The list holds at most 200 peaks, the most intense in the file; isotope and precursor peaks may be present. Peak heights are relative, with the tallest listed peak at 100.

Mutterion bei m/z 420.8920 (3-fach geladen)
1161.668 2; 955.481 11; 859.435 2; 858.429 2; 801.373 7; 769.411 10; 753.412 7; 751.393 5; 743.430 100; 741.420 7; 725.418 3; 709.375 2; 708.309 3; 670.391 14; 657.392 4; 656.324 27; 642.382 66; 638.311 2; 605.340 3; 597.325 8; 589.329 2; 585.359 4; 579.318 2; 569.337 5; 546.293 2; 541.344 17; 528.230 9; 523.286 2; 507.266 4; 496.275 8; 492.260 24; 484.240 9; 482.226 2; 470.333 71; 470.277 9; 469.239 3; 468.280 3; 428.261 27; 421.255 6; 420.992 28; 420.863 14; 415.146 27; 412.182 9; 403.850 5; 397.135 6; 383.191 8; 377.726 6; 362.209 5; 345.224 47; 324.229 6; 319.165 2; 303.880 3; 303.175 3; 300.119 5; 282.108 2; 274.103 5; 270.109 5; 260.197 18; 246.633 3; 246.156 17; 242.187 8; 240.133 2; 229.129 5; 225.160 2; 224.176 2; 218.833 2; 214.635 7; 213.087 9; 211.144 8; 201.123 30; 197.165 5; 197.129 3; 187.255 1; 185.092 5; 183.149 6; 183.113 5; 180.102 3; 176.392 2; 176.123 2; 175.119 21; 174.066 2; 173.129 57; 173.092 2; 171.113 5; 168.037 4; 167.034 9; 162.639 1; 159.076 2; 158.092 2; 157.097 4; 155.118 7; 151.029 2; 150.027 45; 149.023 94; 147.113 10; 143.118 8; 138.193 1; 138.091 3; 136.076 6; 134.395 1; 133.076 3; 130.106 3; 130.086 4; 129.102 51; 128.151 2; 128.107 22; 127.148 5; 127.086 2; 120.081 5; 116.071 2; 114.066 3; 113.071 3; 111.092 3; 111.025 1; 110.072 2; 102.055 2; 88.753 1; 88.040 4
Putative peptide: KLPDSDLM(+15.99)VAR
P(correct): 99%
Modified residues: oxidation on M8
Elemental formula: C53H93N15O18S
Monoisotopic mass: 1259.6544 Da
Bonds covered: 6 of 10
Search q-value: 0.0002
Species: Nitrososphaera viennensis
Marked peaks: D immonium (88.040), y1-NH3 (158.092), y1 (175.119), y1 iso1 (176.123), y4-CH4SO²⁺ (214.635), b2-H2O (224.176), b2-NH3 (225.160), y2-NH3 (229.129), b2 (242.187), y2 (246.156), y4²⁺ (246.633), y5²⁺ (303.175), y3 (345.224), y4-CH4SO (428.261), y4 (492.260), b5-H2O (523.286), y5-CH4SO (541.344), y5 (605.340), b6-H2O (638.311), b6 (656.324), b7-H2O (751.393), b7 (769.411), y8-CH4SO (858.429), y8-CH4SO iso1 (859.435), y9-CH4SO (955.481)

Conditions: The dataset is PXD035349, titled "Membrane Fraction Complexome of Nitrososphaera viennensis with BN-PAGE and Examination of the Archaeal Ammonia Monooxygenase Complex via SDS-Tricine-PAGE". The sample derives from Nitrososphaera viennensis EN76. The study characterises the membrane protein complexes of the ammonia-oxidizing archaeon Nitrososphaera viennensis to determine the subunit composition of the ammonia monooxygenase (AMO) complex. Membrane proteins from bioreactor-grown cells were separated by blue native PAGE, and gel bands were analysed by proteomics. The main AMO band was further resolved by SDS-Tricine-PAGE, and an AmoC band was digested with trypsin, chymotrypsin or GluC to distinguish AmoC homologs. The digestion used trypsin. What were the spectra measured on? Q Exactive HF. Where isotope peaks gave a fragment's charge, it was converted to its singly charged m/z.